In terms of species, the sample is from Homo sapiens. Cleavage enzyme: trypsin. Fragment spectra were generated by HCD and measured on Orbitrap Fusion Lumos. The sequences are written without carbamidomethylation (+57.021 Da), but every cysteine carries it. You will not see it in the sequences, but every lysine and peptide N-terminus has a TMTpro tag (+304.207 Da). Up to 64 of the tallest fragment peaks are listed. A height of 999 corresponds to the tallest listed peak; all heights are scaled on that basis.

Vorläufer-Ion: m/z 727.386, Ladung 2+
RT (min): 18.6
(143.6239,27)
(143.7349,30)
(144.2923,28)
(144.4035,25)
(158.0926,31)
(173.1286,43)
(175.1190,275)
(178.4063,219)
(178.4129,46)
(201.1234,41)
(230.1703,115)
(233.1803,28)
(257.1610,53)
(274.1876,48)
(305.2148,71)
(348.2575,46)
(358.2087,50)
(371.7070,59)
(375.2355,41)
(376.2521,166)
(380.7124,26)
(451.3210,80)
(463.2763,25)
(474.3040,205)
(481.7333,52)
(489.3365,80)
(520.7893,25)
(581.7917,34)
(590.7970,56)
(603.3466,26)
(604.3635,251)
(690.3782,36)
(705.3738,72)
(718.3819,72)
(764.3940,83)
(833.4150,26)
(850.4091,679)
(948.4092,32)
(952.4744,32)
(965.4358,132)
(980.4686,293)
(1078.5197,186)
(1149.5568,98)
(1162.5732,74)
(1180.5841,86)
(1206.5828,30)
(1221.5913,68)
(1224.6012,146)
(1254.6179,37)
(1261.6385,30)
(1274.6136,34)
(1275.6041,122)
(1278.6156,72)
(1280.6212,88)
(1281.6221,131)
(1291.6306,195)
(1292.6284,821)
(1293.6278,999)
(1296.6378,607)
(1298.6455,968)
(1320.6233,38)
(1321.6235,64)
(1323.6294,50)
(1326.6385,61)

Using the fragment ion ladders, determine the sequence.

Neutral precursor mass: 1452.757 Da, from m/z 727.386 at charge 2+.

y ions, from the C-terminus, starting at water plus a proton (19.018):
y1 175.1190: +156.1012 = R
y2 274.1876: +99.0686 = V
y3 375.2355: +101.0479 = T
y4 474.3040: +99.0685 = V
y5 603.3466: +129.0426 = E
y6 690.3782: +87.0316 = S
y7 850.4091: +160.0309 = C(+57.02)
y8 965.4358: +115.0267 = D
y9 1078.5197: +113.0839 = L/I
Going from the last y ion to the whole peptide (MH+): 375.25 = A with the terminal +304.21

b ions read from the N-terminal end; the starting point is a proton (1.007):
b1 376.2521: +375.2448 = A with the terminal +304.21
b2 489.3365: +113.0844 = L/I
b3 604.3635: +115.0270 = D
b4 764.3940: +160.0305 = C(+57.02)
b6 980.4686: +216.0746 = maybe D + T, or E + S; order not shown
b8 1180.5841: +200.1155 = maybe L/I + S, or T + V; order not shown
Gap between the last b ion and the whole peptide (MH+, less water): 255.17 = maybe R + V; order not shown

The match is ALDCSEVTVR (calculated mass 1452.757 Da). Telling L from I takes more than these masses.

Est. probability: 99%
Matched peaks: 158.0926 [y1-NH3] | 175.1190 [y1] | 257.1610 [y2-NH3] | 274.1876 [y2] | 305.2148 [cleaved tag] | 348.2575 [a1] | 358.2087 [y3-NH3] | 375.2355 [y3] | 376.2521 [b1] | 474.3040 [y4] | 489.3365 [b2] | 603.3466 [y5] | 604.3635 [b3] | 690.3782 [y6] | 718.3819 [precursor-H2O^2] | 764.3940 [b4] | 833.4150 [b5-H2O] | 850.4091 [y7] | 948.4092 [y8-NH3] | 952.4744 [a6] | 965.4358 [y8] | 980.4686 [b6] | 1078.5197 [y9] | 1162.5732 [b8-H2O] | 1180.5841 [b8] | 1261.6385 [b9-H2O]